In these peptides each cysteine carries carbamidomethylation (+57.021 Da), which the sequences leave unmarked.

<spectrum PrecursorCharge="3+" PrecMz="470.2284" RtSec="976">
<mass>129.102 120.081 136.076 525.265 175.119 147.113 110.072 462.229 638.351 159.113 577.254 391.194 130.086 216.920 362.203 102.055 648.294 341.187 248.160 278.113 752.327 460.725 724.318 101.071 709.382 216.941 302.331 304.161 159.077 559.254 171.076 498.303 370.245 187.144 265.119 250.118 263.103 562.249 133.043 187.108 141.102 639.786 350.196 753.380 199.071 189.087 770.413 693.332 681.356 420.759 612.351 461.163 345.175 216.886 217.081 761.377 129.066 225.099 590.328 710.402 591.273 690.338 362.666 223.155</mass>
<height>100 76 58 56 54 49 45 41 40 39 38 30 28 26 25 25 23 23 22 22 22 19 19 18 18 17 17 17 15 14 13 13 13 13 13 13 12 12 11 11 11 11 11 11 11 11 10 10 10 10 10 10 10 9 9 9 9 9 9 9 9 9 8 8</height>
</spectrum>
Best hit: INYEQAKEEER (99%)
Modifications: none | Calculated mass: 1407.6630 Da | Mass error: +0.2 ppm | From protein: Putative Spindle pole protein (QR46_2951, A0A132NSS3) | Precursor neutral mass: 1407.663 Da | Order not fixed by the main ion series: I1-N2, E4-Q5
Peaks accounted for: 175.119 (y1) | 304.161 (y2) | 562.249 (y4) | 690.338 (y5) | 761.377 (y6) | 591.273 (y9^2) | 391.194 (b3) | 648.294 (b5) | 639.786 (y10-NH3^2) | 101.071 (Q immonium) | 102.055 (E immonium) | 136.076 (Y immonium)
Likely co-fragmented peptide: KQIQNSAIYNTK (3+), giving 147.113 (y1) | 248.160 (y2) | 362.203 (y3) | 370.245 (b3) | 498.303 (b4) | 525.265 (y4) | 638.351 (y5) | 709.382 (y6) | 770.413 (b7)

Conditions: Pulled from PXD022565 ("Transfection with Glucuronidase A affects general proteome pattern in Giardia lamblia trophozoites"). Species: Giardia duodenalis assemblage B. The protease used was trypsin. Mass spectrometer Q Exactive HF, fragmentation HCD.